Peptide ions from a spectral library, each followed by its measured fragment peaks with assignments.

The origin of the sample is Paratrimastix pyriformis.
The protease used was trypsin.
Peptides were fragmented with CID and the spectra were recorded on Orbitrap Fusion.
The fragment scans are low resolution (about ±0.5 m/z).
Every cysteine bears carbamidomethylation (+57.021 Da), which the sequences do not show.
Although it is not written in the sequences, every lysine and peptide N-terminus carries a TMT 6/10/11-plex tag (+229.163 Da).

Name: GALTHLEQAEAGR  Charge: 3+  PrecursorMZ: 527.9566
175.11 | 4 "y1"
230.42 | 3
232.20 | 3 "y2"
237.30 | 10
243.25 | 4
248.24 | 8
303.24 | 20 "y3"
319.41 | 4
332.18 | 4
333.20 | 13
341.32 | 33
341.94 | 5
346.22 | 30
354.60 | 4
355.29 | 100 "b5^2"
355.91 | 14
358.27 | 5 "b2"
376.32 | 4
397.90 | 9
408.78 | 10
411.83 | 53 "b6^2"
428.58 | 4
432.20 | 17 "y4"
433.38 | 4 "y4 M+1"
437.21 | 7 "y8^2"
440.23 | 6
450.39 | 3
462.33 | 12
467.70 | 4
469.95 | 6
471.29 | 13 "b3"
473.21 | 12
474.18 | 5
476.29 | 85 "b7^2"
477.39 | 4
479.98 | 3
483.30 | 5
484.77 | 12
486.84 | 3
488.23 | 3
490.17 | 3
493.24 | 3
494.75 | 5
495.86 | 23
496.83 | 6
503.29 | 35 "y5"
504.21 | 4 "y5 M+1"
505.92 | 16 "y9^2"
506.93 | 11
507.99 | 10
510.02 | 5
512.18 | 3
513.34 | 13
515.14 | 4
516.34 | 8
517.72 | 3
519.14 | 11
521.55 | 3
522.16 | 55 "precursor-18^3"
540.38 | 39 "b8^2"
541.71 | 6
552.75 | 3
554.29 | 18 "b4-18"
555.45 | 3 "b4-18 M+1"
571.43 | 4
572.34 | 52 "b4"
573.50 | 9 "b4 M+1"
575.86 | 30 "b9^2"
585.76 | 6
606.40 | 11
607.61 | 11
613.36 | 7
614.33 | 7
621.25 | 4
631.45 | 59 "y6 or b10-18^2"
636.60 | 4
640.42 | 25 "b10^2"
642.17 | 19
644.99 | 6
659.35 | 4
667.12 | 6
667.79 | 8
674.81 | 4
676.05 | 9 "b11^2"
681.36 | 4
691.40 | 3 "b5-18"
698.18 | 29
702.37 | 3
703.65 | 4
704.63 | 8
709.37 | 26 "b5"
710.45 | 5 "b5 M+1"
712.81 | 7
713.61 | 6
714.33 | 7
722.01 | 36
742.32 | 5
760.48 | 99 "y7"
873.44 | 39 "y8"
874.53 | 6 "y8 M+1"
Certainty: 99%